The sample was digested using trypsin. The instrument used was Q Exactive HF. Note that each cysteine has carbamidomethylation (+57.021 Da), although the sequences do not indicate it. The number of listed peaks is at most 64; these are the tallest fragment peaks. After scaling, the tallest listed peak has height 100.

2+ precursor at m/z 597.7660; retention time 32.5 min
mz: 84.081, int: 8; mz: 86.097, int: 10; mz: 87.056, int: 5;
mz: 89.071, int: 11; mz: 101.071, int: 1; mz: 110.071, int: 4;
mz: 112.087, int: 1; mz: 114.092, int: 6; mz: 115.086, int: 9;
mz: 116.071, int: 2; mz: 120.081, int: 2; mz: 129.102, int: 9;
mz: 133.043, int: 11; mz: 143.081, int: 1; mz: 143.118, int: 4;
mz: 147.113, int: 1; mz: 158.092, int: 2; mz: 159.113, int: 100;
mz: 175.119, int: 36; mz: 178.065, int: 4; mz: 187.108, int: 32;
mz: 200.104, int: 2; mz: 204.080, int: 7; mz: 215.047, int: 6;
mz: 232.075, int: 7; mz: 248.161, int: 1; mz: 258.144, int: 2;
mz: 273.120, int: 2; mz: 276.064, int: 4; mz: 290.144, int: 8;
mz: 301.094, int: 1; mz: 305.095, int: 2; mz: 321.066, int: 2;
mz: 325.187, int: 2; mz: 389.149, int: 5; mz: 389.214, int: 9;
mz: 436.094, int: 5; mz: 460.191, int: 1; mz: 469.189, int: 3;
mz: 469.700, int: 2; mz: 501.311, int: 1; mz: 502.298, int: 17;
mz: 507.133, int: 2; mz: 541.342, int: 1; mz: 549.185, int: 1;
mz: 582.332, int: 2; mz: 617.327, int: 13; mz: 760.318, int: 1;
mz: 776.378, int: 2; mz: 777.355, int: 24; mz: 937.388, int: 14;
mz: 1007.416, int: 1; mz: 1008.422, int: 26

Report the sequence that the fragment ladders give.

The precursor appears at m/z 597.7660 with charge 2+; its neutral mass is 1193.517 Da.

y series from the C-terminal end, starting value H2O + H+ (19.018):
y1 175.119: +156.101 = R
y2 290.144: +115.025 = possibly D
y3 389.214: +99.070 = V
y4 502.298: +113.084 = L/I
y5 617.327: +115.029 = D
y6 777.355: +160.028 = C(+57.02)
y7 937.388: +160.033 = C(+57.02)
y8 1008.422: +71.034 = A
MH+ exceeds the last y ion by 186.10, corresponding to a gap (could be S + V, in either order)

b ions, from the N-terminus, starting at a proton (1.007):
b2 187.108: +186.101 = a gap (could be S + V, in either order)
b3 258.144: +71.036 = A

What the steps support is (186.101 Da)ACCDLV(115.025 Da)R; they leave the rest open. Mass does not tell L from I, so L stands for either.

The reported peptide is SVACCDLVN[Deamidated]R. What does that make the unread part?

Gap 186.101 -> SV (186.100)
Gap 115.025 -> N[Deamidated] (115.027)
Calculated mass 1193.517 Da; observed 1193.517 Da.

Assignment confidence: confident
Explained peaks: 175.119 -> y_1; 290.144 -> y_2; 389.214 -> y_3; 502.298 -> y_4; 617.327 -> y_5; 777.355 -> y_6; 937.388 -> y_7; 1008.422 -> y_8; 187.108 -> b_2; 258.144 -> b_3; 158.092 -> y_1-NH3; 273.120 -> y_2-NH3; 460.191 -> y_7-H2O++; 159.113 -> a_2; 204.080 -> internal AC-CO; 232.075 -> internal AC; 276.064 -> internal CD; 321.066 -> internal CC; 389.149 -> internal CDL; 436.094 -> internal CCD; 507.133 -> internal ACCD; 86.097 -> imm L/I; 112.087 -> imm R-NH3; 133.043 -> imm C(cam)